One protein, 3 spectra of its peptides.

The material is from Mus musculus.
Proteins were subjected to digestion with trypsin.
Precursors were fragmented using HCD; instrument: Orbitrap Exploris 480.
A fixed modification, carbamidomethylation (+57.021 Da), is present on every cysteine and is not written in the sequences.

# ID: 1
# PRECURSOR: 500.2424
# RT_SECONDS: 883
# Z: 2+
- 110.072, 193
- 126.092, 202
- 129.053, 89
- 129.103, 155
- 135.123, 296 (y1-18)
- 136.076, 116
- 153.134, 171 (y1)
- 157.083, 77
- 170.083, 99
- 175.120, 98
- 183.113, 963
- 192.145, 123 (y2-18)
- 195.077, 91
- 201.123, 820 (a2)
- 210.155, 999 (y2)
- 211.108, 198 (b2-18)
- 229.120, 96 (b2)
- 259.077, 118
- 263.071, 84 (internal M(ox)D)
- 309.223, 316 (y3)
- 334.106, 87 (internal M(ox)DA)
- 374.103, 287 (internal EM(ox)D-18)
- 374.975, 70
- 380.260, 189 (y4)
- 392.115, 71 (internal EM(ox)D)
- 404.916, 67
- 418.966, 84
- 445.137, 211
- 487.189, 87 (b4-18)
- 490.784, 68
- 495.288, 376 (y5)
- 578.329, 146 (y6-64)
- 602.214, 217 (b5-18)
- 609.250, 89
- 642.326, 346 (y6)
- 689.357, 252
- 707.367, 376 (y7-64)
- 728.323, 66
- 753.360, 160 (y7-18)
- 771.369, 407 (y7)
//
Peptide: EVEM(ox)DAVGK(+6)
ID confidence: 0.99
Alternatives: nothing close

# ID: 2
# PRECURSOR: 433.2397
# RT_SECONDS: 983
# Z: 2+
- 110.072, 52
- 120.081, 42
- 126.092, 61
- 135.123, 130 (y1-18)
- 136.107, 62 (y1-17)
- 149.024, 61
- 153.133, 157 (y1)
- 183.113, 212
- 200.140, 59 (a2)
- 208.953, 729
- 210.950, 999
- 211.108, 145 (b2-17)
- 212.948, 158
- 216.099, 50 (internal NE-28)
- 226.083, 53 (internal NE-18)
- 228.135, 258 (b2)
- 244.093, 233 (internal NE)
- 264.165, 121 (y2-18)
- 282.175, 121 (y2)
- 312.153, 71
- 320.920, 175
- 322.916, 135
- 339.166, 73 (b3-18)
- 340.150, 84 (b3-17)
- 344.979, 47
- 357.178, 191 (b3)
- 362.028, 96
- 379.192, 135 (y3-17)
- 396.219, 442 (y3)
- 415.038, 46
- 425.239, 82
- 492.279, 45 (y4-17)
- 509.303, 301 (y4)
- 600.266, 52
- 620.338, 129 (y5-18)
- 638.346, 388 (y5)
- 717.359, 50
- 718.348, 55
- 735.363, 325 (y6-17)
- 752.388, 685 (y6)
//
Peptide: LNEINEK(+6)
ID confidence: 0.99
Alternatives: nothing close

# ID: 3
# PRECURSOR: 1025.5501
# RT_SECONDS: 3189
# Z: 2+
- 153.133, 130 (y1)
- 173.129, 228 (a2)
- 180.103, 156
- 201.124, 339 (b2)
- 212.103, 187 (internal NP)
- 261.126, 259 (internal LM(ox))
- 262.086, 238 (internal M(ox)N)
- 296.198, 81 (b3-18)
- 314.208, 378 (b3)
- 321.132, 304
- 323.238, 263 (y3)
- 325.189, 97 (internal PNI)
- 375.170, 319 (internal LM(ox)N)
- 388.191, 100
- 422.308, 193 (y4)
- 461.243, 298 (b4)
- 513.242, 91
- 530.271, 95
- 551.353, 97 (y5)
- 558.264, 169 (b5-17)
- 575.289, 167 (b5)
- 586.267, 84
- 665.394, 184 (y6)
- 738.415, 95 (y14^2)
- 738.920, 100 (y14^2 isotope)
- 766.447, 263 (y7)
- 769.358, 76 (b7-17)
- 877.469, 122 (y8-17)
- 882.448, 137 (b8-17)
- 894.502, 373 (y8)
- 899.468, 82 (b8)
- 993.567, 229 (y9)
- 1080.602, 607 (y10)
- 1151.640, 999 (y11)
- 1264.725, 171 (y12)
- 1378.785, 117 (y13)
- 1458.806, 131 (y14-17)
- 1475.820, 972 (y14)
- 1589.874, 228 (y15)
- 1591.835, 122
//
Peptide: TVLM(ox)NPNIASVQTNEVGLK(+6)
ID confidence: 0.99
Alternatives: nothing close

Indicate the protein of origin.
Carbamoyl-phosphate synthase [ammonia], mitochondrial (Cps1, Q8C196).

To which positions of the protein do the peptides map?
TVLMNPNIASVQTNEVGLK (459-477), LNEINEK (554-560), EVEMDAVGK (1175-1183).

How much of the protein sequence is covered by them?
Residues covered: 35; residues in the protein: 1500; coverage: 2%.